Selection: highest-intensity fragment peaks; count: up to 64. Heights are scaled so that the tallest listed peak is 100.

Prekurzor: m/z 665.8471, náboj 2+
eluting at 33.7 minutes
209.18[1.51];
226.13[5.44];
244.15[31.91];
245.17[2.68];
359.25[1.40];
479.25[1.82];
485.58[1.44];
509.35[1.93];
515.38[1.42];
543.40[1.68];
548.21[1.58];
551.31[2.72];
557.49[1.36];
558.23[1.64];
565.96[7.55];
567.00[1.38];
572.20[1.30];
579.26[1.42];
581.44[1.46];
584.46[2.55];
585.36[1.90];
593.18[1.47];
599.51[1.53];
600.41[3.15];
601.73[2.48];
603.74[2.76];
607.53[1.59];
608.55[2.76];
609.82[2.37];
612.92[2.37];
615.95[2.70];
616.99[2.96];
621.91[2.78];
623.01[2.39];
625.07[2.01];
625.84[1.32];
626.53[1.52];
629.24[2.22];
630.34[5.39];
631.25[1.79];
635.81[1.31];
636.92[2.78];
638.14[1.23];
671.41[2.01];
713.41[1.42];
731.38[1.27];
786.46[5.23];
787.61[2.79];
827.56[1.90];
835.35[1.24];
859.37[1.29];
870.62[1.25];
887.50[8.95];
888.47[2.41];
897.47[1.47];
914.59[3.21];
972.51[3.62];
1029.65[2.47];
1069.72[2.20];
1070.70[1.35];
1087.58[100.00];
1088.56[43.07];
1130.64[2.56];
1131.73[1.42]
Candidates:
1. SITDQGEKIDPK - confident
PTMs: none
Elemental formula: C56H95N15O22
Mass error: +1.5 ppm
Intensity explained: 67%
Bond coverage: 7 of 11
Measured neutral mass: 1329.680 Da
Order taken from the database: S1-I2, G6-E7, K8-I9, P11-K12
Fragment ions:
209.18[1.51] "?";
226.13[5.44] "y_2-H2O";
244.15[31.91] "y_2";
245.17[2.68] "?";
359.25[1.40] "?";
479.25[1.82] "?";
485.58[1.44] "?";
509.35[1.93] "?";
515.38[1.42] "?";
543.40[1.68] "?";
548.21[1.58] "?";
551.31[2.72] "?";
557.49[1.36] "?";
558.23[1.64] "?";
565.96[7.55] "y_10^2+";
567.00[1.38] "?";
572.20[1.30] "?";
579.26[1.42] "?";
581.44[1.46] "?";
584.46[2.55] "?";
585.36[1.90] "?";
593.18[1.47] "?";
599.51[1.53] "?";
600.41[3.15] "y_5";
601.73[2.48] "?";
603.74[2.76] "?";
607.53[1.59] "?";
608.55[2.76] "?";
609.82[2.37] "?";
612.92[2.37] "?";
615.95[2.70] "?";
616.99[2.96] "?";
621.91[2.78] "?";
623.01[2.39] "?";
625.07[2.01] "?";
625.84[1.32] "?";
626.53[1.52] "?";
629.24[2.22] "?";
630.34[5.39] "?";
631.25[1.79] "?";
635.81[1.31] "?";
636.92[2.78] "?";
638.14[1.23] "?";
671.41[2.01] "?";
713.41[1.42] "?";
731.38[1.27] "?";
786.46[5.23] "y_7";
787.61[2.79] "y_7 isotope";
827.56[1.90] "?";
835.35[1.24] "?";
859.37[1.29] "?";
870.62[1.25] "?";
887.50[8.95] "?";
888.47[2.41] "?";
897.47[1.47] "?";
914.59[3.21] "y_8";
972.51[3.62] "b_9";
1029.65[2.47] "y_9";
1069.72[2.20] "?";
1070.70[1.35] "?";
1087.58[100.00] "b_10";
1088.56[43.07] "b_10 isotope";
1130.64[2.56] "y_10";
1131.73[1.42] "y_10 isotope"

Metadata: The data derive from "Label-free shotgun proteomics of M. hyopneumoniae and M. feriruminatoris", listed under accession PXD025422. Organisms in this study: Mesomycoplasma hyopneumoniae 232 and Mycoplasma feriruminatoris. Sample conditions: strain: 232; material: cells; medium: Hayflick medium without glucose with 0.5% sodium pyruvate; time: 48 h growth. Enzymatic digestion was performed using trypsin. MS/MS on LTQ Orbitrap Velos, fragmentation by CID. MS2 resolution: low (0.5 m/z tolerance).